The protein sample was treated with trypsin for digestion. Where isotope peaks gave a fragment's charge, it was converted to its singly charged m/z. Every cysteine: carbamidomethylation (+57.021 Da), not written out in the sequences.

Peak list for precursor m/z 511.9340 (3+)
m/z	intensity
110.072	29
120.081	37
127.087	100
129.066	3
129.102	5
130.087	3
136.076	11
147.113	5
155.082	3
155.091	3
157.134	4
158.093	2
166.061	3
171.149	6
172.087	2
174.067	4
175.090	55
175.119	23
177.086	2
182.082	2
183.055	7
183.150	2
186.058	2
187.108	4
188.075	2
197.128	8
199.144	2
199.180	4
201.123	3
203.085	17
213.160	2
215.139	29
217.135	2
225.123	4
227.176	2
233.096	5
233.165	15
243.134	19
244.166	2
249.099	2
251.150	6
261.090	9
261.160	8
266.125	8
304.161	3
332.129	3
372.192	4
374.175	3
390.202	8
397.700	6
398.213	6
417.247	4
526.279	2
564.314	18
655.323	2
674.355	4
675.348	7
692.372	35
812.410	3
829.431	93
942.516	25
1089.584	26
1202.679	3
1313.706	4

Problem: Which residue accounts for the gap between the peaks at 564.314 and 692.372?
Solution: The distance between the peaks is 128.058, which fits the residue mass of glutamine (Q), 128.059.

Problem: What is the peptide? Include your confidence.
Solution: AMEIFIHQFLER [almost certain, 99%]

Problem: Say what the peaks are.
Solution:
- 175.119: y1
- 304.161: y2
- 417.247: y3
- 564.314: y4
- 692.372: y5
- 829.431: y6
- 942.516: y7
- 1089.584: y8
- 203.085: b2
- 332.129: b3
- 158.093: y1-17
- 675.348: y5-17
- 812.410: y6-17
- 1313.706: y10-18
- 175.090: a2
- 215.139: internal EI-28
- 225.123: internal EI-18
- 233.096: internal ME-28
- 233.165: internal IF-28
- 243.134: internal EI
- 251.150: internal IH
- 261.090: internal ME
- 261.160: internal IF
- 266.125: internal HQ
- 372.192: internal EIF-18
- 374.175: internal MEI
- 390.202: internal EIF
- 526.279: internal FIHQ
- 110.072: immonium H
- 120.081: immonium F

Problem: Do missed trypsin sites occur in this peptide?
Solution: No missed sites.

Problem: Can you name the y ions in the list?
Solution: y1, y2, y3, y4, y5, y6, y7 and y8.

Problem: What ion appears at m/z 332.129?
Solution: Ion: b3. m/z: 332.129. Corresponds to the first 3 residues (AME), charge 1+.